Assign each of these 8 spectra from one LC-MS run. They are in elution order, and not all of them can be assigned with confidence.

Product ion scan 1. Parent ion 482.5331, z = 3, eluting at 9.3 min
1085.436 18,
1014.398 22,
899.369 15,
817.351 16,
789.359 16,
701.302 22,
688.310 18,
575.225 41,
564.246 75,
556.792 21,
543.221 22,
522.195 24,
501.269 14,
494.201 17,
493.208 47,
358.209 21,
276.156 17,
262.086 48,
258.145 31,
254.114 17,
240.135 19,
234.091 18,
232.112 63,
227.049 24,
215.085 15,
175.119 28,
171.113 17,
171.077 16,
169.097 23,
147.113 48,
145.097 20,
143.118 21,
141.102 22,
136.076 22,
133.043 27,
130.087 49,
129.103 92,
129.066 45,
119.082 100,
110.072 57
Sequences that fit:
1. TC(+57.02)VADES(-18.01)HAGC(+57.02)EK 40%
2. TC(+57.02)VADE(-18.01)SHAGC(+57.02)EK 25%
3. TC(+57.02)VAD(-18.01)ESHAGC(+57.02)EK 20%
Same sequence; the site is what is uncertain.
Source protein: Albumin (ALB, P02769) | Species: Bos taurus
Identified fragments (best match): 110.072 [immonium H]; 129.103 [y1-H2O]; 130.087 [y1-NH3]; 133.043 [immonium C(cam)]; 147.113 [y1]; 234.091 [a2]; 258.145 [y2-H2O]; 262.086 [b2]; 276.156 [y2]; 493.208 [y4]; 543.221 [y10^2]; 564.246 [y5]; 701.302 [y6]; 899.369 [y8]; 1014.398 [y9]; 1085.436 [y10]

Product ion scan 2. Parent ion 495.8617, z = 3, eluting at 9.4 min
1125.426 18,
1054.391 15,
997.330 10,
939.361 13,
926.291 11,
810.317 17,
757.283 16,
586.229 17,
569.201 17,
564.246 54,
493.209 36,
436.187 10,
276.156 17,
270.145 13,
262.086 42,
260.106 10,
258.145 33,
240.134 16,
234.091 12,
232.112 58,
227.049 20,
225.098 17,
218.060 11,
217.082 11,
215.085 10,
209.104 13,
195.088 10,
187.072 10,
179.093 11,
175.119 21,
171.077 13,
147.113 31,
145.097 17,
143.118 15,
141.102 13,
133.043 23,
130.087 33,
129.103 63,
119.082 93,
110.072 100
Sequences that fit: no confident match

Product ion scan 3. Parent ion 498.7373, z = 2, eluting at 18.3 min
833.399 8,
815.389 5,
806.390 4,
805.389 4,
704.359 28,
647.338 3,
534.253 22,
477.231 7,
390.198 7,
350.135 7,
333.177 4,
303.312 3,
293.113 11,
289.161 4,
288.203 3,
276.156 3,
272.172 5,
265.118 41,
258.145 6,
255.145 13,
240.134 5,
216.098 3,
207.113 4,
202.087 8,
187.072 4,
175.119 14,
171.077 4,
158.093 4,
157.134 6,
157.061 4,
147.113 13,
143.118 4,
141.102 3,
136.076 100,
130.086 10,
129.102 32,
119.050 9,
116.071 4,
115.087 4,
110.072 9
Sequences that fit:
1. YEGLGSGGEK 99%
Elemental formula: C42H65N11O17 | Monoisotopic mass: 995.4560 Da | Explained intensity: 72% | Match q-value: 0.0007 | Source protein: Actin-related protein 10 (Actr10, Q9QZB7) | Species: Mus musculus | Cleavage: one end was not made by the enzyme
Identified fragments: 129.102 [y1-H2O]; 130.086 [y1-NH3]; 136.076 [immonium Y]; 147.113 [y1]; 187.072 [internal EG]; 258.145 [y2-H2O]; 265.118 [a2]; 276.156 [y2]; 293.113 [b2]; 333.177 [y3]; 350.135 [b3]; 390.198 [y4]; 477.231 [y5]; 534.253 [y6]; 647.338 [y7]; 704.359 [y8]; 815.389 [y9-H2O]; 833.399 [y9]

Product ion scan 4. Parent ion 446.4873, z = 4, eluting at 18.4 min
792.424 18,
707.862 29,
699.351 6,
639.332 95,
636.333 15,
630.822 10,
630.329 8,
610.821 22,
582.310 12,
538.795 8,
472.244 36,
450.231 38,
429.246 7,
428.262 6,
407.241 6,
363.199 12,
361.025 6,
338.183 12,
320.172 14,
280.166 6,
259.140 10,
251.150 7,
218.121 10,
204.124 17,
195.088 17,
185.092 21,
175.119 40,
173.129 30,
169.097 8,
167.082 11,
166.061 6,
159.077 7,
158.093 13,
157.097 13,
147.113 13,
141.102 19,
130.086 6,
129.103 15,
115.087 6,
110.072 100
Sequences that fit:
1. APSIHGGSGGR(+14.02)GVSVSSTR 85%
Elemental formula: C72H123N27O26 | Monoisotopic mass: 1781.9133 Da | Explained intensity: 83% | Source protein: Keratin, type I cytoskeletal 19 (Krt19, P19001) | Species: Mus musculus
Identified fragments: 110.072 [immonium H]; 129.103 [internal GV-CO]; 141.102 [a2]; 157.097 [internal GV]; 158.093 [y1-NH3]; 167.082 [internal PS-H2O]; 169.097 [b2]; 175.119 [y1]; 185.092 [internal PS]; 195.088 [internal HG]; 251.150 [internal IH]; 259.140 [y2-NH3]; 320.172 [internal SIH-H2O]; 338.183 [internal SIH]; 363.199 [y3]; 450.231 [y4]; 472.244 [y15^3]; 538.795 [y11^2]; 582.310 [y12^2]; 610.821 [y13^2]; 630.329 [y14-H2O^2]; 630.822 [y14-NH3^2]; 636.333 [y6]; 639.332 [y14^2]; 699.351 [y15-NH3^2]; 707.862 [y15^2]; 792.424 [y8]

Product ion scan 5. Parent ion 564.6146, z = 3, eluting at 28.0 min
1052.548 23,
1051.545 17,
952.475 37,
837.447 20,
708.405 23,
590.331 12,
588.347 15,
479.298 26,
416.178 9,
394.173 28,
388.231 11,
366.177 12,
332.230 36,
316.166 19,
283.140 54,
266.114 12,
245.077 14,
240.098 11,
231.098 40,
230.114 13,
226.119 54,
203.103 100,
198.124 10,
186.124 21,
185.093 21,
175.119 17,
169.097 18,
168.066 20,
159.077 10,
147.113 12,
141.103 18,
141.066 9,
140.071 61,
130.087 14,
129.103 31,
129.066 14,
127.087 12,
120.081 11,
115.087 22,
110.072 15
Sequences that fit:
1. TEQGPQVDETQFK(+57.02)K 90%
Elemental formula: C72H114N20O27 | Monoisotopic mass: 1690.8162 Da | Explained intensity: 50% | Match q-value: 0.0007 | Source protein: Aldehyde dehydrogenase, mitochondrial (Aldh2, P47738) | Species: Mus musculus
Identified fragments: 120.081 [immonium F]; 129.103 [y1-H2O]; 130.087 [y1-NH3]; 147.113 [y1]; 203.103 [a2]; 231.098 [b2]; 283.140 [internal QGP]; 332.230 [y2]; 416.178 [b4]; 479.298 [y3]; 590.331 [y4-NH3]; 708.405 [y5]; 837.447 [y6]; 952.475 [y7]; 1051.545 [y8]; 1052.548 [y8 13C]

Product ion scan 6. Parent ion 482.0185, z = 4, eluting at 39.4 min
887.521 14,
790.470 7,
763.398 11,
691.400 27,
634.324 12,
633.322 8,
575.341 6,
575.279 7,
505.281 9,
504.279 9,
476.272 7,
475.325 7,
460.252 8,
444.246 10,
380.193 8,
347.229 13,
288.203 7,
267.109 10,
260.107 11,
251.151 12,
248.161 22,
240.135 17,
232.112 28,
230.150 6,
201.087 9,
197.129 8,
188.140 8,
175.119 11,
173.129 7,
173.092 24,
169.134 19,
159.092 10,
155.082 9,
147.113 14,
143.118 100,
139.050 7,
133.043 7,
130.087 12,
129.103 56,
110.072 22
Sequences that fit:
1. (+57.02)-LC(+57.02)VLHEKTPVSEKVTK 25%
2. LC(+57.02)VLHEK(+57.02)TPVSEKVTK 5%
3. LC(+57.02)VLH(+57.02)EKTPVSEKVTK 5%
Same sequence; the site is what is uncertain.
Identified fragments (best match): 110.072 [immonium H]; 129.103 [y1-H2O]; 130.087 [y1-NH3]; 133.043 [immonium C(cam)]; 143.118 [a1]; 147.113 [y1]; 169.134 [internal PV-CO]; 197.129 [internal PV]; 230.150 [y2-H2O]; 232.112 [internal C(+57.02)V-CO]; 248.161 [y2]; 251.151 [internal LH]; 260.107 [internal C(+57.02)V]; 267.109 [internal HE]; 347.229 [y3]; 380.193 [internal LHE]; 444.246 [internal VSEK]; 475.325 [y4]; 691.400 [y6]; 790.470 [y7]; 887.521 [y8]

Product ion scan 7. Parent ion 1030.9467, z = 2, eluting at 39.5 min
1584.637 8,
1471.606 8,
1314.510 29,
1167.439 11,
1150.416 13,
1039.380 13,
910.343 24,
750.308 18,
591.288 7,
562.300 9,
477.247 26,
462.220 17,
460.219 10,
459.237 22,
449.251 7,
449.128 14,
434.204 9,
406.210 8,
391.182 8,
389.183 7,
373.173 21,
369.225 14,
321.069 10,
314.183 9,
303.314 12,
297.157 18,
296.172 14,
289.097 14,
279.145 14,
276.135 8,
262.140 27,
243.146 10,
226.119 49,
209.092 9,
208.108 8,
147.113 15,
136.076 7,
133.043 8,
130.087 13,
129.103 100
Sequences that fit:
1. ANKYNGVFQEC(+57.02)C(+57.02)QAEDK 99%
Elemental formula: C85H129N25O31S2 | Monoisotopic mass: 2059.8728 Da | Explained intensity: 81% | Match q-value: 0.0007 | Source protein: Albumin (ALB, P02769) | Species: Bos taurus | Cleavage: one end was not made by the enzyme
Identified fragments: 129.103 [y1-H2O]; 130.087 [y1-NH3]; 133.043 [immonium C(cam)]; 136.076 [immonium Y]; 147.113 [y1]; 243.146 [internal NK]; 262.140 [y2]; 276.135 [internal FQ]; 289.097 [internal C(+57.02)Q]; 296.172 [b3-H2O]; 297.157 [b3-NH3]; 314.183 [b3]; 321.069 [internal C(+57.02)C(+57.02)]; 373.173 [y3-H2O]; 391.182 [y3]; 406.210 [internal NKY]; 434.204 [internal YNGV]; 449.128 [internal C(+57.02)C(+57.02)Q]; 449.251 [a4]; 459.237 [b4-H2O]; 460.219 [b4-NH3]; 462.220 [y4]; 477.247 [b4]; 591.288 [b5]; 750.308 [y6]; 910.343 [y7]; 1039.380 [y8]; 1150.416 [y9-NH3]; 1167.439 [y9]; 1314.510 [y10]; 1471.606 [b12]; 1584.637 [y13]

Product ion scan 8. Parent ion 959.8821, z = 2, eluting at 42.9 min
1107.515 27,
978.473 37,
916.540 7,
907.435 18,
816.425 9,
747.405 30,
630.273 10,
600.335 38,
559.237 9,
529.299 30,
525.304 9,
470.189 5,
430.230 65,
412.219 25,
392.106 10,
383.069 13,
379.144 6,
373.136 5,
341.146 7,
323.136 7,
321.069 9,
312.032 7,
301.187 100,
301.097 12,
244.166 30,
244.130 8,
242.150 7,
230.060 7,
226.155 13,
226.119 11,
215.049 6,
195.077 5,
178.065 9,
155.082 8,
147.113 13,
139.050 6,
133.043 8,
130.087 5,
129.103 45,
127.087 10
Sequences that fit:
1. C(+57.02)C(+47.98)AADDKEAC(+57.02)FAVEGPK 90%
Elemental formula: C76H119N21O31S3 | Monoisotopic mass: 1917.7543 Da | Explained intensity: 79% | Source protein: Albumin (ALB, P02769) | Species: Bos taurus
Identified fragments: 127.087 [internal GP-CO]; 129.103 [y1-H2O]; 130.087 [y1-NH3]; 133.043 [a1]; 147.113 [y1]; 155.082 [internal GP]; 226.155 [y2-H2O]; 244.130 [internal DK]; 244.166 [y2]; 301.187 [y3]; 312.032 [b2]; 373.136 [internal AADD]; 379.144 [internal AC(+57.02)F]; 383.069 [b3]; 412.219 [y4-H2O]; 430.230 [y4]; 529.299 [y5]; 600.335 [y6]; 747.405 [y7]; 907.435 [y8]; 978.473 [y9]; 1107.515 [y10]

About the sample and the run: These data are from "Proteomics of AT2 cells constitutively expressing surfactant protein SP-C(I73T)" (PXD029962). The sample derives from Mus musculus. Recorded for this sample: strain: C57BL/6J; material: isolated lung alveolar type 2 cells; genotype: Sftpc I73T knock-in with Emc3 deletion in AT2 cells (I73T/CreERT;Emc3 flox/flox). The protease used was trypsin. The instrument in this experiment was Q Exactive HF; ions were fragmented by HCD.